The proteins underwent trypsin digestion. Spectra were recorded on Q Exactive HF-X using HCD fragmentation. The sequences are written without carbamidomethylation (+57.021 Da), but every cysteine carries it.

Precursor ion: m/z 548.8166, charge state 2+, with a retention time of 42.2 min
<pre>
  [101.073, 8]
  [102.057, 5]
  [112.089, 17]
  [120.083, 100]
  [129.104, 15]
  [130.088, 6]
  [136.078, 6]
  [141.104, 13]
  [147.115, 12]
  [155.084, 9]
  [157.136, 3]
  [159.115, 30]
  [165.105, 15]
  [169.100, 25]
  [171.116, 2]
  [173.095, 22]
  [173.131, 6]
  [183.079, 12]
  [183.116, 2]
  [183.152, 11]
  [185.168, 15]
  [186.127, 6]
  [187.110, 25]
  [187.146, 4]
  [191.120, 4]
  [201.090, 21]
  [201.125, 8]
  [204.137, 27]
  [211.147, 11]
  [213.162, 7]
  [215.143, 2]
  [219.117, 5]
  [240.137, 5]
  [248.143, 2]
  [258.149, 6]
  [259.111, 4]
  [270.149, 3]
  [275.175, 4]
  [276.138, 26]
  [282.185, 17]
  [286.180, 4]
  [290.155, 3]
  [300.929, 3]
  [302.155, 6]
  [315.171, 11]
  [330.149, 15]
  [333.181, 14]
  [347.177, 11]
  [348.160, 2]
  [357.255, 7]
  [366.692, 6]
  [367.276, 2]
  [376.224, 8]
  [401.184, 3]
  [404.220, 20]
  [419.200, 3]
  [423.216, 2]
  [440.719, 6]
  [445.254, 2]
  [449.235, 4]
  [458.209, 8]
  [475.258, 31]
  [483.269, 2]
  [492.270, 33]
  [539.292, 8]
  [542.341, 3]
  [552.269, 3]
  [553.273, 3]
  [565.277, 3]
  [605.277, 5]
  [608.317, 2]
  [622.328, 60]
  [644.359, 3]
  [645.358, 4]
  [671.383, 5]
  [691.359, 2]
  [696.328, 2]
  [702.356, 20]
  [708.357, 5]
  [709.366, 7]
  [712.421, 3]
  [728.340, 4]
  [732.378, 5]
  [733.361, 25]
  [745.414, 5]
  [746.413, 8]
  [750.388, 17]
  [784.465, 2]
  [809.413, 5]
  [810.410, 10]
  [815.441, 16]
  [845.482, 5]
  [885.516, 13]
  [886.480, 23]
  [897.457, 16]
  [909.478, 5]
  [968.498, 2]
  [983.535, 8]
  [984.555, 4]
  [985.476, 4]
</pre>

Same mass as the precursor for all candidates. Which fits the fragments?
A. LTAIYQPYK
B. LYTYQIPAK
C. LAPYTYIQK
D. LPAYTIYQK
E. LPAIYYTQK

E, sequence LPAIYYTQK.

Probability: 99%
Fragment assignments:
ion	m/z
y1	147.12
y2	275.18
y3	376.22
y4	539.29
y4++	270.15
y5	702.36
y6	815.44
y7	886.48
y8	983.54
y8++	492.27
b2	211.15
b3	282.19
y1-H2O	129.10
y1-NH3	130.09
y2-NH3	258.15
y8-H2O++	483.27
a2	183.15
imm. Q	101.07
imm. Y	136.08
Looks chimeric with: EAFQFAAEGK, charge 2, m/z 549.27; its peaks: b2 201.09, y2 204.14, y3 333.18, b3 348.16, y4 404.22, y5 475.26, y6 622.33, y7 750.39, y8 897.46, y9 968.50